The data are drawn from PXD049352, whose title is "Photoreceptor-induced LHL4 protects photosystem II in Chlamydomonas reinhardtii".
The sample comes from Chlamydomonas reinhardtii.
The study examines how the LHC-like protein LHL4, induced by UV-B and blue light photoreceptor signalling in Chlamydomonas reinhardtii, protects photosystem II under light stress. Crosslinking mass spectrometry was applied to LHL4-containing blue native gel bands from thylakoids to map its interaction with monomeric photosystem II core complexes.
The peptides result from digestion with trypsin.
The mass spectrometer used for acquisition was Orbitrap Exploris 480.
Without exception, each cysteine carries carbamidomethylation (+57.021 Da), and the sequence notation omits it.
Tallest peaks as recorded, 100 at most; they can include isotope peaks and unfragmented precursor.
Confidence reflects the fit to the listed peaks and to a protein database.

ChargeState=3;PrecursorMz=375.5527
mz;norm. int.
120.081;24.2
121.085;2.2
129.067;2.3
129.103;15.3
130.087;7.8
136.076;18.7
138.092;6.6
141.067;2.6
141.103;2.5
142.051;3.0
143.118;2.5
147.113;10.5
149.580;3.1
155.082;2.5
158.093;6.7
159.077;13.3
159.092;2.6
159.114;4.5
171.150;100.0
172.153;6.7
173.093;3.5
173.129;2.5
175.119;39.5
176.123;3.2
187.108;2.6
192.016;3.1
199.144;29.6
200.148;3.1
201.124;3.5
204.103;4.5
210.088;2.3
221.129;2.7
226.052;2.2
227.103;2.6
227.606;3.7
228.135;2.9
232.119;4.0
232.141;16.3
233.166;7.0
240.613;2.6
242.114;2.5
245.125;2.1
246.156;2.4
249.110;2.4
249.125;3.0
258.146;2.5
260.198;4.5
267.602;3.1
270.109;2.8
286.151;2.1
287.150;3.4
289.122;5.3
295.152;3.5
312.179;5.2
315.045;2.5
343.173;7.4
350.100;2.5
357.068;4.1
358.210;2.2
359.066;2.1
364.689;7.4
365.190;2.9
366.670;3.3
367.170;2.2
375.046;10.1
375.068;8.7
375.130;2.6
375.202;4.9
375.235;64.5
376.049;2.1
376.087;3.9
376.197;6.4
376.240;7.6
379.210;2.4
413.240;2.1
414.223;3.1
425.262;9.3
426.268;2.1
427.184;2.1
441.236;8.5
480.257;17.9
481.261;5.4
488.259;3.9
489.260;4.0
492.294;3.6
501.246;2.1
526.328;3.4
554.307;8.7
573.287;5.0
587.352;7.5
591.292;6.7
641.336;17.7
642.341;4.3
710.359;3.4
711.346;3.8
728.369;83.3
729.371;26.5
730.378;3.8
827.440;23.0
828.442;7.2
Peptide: VVVVSSELHR
Estimated probability: 99%
Elemental formula: C49H85N15O15
Mass error: +1.2 ppm
Explained intensity: 49%
Backbone bonds with an ion: 8 of 9
Protein's organism: Chlamydomonas reinhardtii
Measured neutral mass: 1123.636 Da
Peak identities: a(2)+ = 171.15 | y(6)+ = 728.37 | y(1)+ = 175.12 | b(2)+ = 199.14 | y(6)+ M+1 = 729.37 | y(7)+ = 827.44 | y(5)+ = 641.34 | y(3)+ = 425.26 | y(4)+ = 554.31 | y(6)++ = 364.69 | y(7)+ M+1 = 828.44 | a(2)+ M+1 = 172.15 | y(1)-NH3+ = 158.09 | y(2)+ = 312.18 | int(VS-CO) = 159.11 | y(5)+ M+1 = 642.34 | y(6)+ M+2 = 730.38 | y(6)-NH3+ = 711.35 | y(2)-NH3+ = 295.15 | y(6)-H2O+ = 710.36 | y(1)+ M+1 = 176.12 | b(2)+ M+1 = 200.15 | y(7)++ = 414.22 | y(6)++ M+1 = 365.19 | int(VS) = 187.11 | y(3)+ M+1 = 426.27